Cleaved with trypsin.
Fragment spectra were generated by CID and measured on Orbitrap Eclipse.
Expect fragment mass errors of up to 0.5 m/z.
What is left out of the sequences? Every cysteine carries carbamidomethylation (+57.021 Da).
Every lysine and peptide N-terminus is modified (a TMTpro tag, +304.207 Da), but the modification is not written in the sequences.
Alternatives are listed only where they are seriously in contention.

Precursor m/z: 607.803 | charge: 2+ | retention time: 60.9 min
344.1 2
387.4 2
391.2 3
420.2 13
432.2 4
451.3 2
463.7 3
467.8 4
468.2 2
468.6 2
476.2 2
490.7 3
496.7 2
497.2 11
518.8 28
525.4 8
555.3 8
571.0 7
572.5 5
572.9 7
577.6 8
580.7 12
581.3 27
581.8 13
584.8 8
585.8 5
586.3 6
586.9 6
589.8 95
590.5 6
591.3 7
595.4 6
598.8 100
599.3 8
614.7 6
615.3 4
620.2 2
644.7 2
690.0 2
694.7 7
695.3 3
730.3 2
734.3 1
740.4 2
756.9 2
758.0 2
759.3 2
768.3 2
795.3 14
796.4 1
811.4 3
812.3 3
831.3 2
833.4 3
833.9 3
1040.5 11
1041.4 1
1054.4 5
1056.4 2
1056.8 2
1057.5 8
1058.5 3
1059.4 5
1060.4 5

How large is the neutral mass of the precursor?
The neutral mass is 1213.591 Da, from (m/z − 1.00728) × 2.

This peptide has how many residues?
It has 8 residues.

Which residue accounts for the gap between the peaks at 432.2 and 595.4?
Observed difference: 163.2. Matching residue: tyrosine (Y). Residue mass: 163.1.

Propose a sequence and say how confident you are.
DAEYAEGR
Conf.: very likely, 90%

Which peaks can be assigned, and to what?
* 432.2 = y(4)
* 595.4 = y(5) +Y
* 795.3 = y(7) +AE
* 420.2 = b(1) +D
* 620.2 = b(3) +AE
* 1040.5 = b(7)
* 344.1 = y(3)-NH3
* 598.8 = prec-H2O++
* 796.4 = y(7) M+1
* 1041.4 = b(7) M+1